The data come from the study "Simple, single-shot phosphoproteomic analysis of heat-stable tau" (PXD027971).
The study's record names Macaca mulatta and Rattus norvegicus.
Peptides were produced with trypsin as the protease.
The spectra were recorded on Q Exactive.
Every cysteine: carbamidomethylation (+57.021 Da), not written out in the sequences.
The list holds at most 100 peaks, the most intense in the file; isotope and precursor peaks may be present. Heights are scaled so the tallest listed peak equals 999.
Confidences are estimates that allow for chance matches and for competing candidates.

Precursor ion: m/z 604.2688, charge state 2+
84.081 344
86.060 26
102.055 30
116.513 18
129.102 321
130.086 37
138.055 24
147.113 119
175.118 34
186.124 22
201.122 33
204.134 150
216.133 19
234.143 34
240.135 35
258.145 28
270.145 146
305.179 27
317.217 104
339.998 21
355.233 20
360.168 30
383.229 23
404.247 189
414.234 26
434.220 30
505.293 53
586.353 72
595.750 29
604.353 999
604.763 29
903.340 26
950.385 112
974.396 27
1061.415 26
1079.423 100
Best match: KEEEEEEASK
Match confidence: almost certain, 99%
Alternative assignments: -
Modifications: none; Formula: C48H78N12O24; Precursor error: -1.8 ppm; Bond coverage: 6 of 9; From protein: Vimentin (INA, F7DY27); Position in protein: 448-457; Precursor neutral mass: 1206.523 Da
Interpreted peaks: 84.08 (imm K-NH3); 102.06 (imm E); 129.10 (y1-H2O+); 130.09 (y1-NH3+); 147.11 (y1+); 216.13 (y2-H2O+); 234.14 (y2+); 240.14 (b2-H2O+); 258.15 (b2+); 305.18 (y3+); 434.22 (y4+); 595.75 (prec-NH3++); 903.34 (b7+); 950.39 (y8+); 974.40 (b8+); 1061.42 (b9+); 1079.42 (y9+)